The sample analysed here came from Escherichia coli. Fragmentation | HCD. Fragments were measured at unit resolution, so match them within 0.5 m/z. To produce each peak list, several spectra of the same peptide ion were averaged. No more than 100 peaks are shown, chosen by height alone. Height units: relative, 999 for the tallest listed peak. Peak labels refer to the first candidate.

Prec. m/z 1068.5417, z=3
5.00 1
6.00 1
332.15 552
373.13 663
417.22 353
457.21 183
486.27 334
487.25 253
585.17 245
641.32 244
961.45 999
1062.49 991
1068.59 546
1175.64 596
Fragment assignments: y9 = 961.45; y10 = 1062.49; y11 = 1175.64; b3 = 373.13; b4 = 486.27
Peptide: DQELLTEDALDDLIPSFLLTGQQTPAFGR
Confidence: 60%